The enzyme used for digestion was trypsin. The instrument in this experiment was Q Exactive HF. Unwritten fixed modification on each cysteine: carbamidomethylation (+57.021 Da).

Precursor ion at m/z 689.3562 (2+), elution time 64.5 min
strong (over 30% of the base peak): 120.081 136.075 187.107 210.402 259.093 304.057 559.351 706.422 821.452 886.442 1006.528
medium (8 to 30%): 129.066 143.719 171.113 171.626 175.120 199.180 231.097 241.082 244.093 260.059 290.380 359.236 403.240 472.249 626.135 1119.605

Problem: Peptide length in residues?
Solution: It has 12 residues.

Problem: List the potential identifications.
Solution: EELGQDFTVALR [very high, 99%]

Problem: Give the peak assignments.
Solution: [(120.081, "immonium F"), (171.113, "LG internal"), (175.120, "y1+"), (231.097, "a2+"), (241.082, "b2-H2O+"), (244.093, "QD internal"), (259.093, "b2+"), (359.236, "y3+"), (559.351, "y5+"), (706.422, "y6+"), (821.452, "y7+"), (1006.528, "y9+"), (1119.605, "y10+")]

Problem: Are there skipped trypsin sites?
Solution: Missed cleavages: none.

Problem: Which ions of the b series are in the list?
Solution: b2.

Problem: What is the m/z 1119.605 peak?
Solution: m/z 1119.605 is labelled y10+, which refers to the last 10 residues (LGQDFTVALR), charge 1+.